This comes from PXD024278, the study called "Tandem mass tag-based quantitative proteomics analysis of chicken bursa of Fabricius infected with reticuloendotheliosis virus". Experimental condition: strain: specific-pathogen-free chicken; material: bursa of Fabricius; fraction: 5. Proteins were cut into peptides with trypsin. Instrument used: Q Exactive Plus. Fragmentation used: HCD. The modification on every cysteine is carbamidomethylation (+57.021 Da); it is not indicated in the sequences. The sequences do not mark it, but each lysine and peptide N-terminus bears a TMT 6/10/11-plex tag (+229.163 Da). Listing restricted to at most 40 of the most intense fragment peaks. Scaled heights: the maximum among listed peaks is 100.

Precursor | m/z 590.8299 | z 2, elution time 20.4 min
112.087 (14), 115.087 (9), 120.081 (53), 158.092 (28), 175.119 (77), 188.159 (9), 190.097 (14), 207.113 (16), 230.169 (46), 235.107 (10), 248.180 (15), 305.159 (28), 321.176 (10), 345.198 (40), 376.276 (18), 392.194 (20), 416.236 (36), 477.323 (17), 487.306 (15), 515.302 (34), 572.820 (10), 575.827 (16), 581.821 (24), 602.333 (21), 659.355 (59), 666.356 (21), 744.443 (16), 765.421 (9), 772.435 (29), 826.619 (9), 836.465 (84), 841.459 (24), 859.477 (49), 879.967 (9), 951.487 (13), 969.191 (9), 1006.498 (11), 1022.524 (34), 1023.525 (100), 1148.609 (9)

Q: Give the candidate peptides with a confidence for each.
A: DAVSGLSFR
ID confidence: 0.99
Runners-up: none found

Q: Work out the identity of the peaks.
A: imm R-NH3 112.09, imm F 120.08, y1-NH3 158.09, y1 175.12, SF-CO internal 207.11, intact tag 230.17, SF internal 235.11, y2-NH3 305.16, b1 345.20, y3-NH3 392.19, b2 416.24, a3 487.31, b3 515.30, precursor-H2O²⁺ 581.82, b4 602.33, b5 659.36, y6 666.36, a6 744.44, y7 765.42, b6 772.44, y8 836.47, b7-H2O 841.46, b7 859.48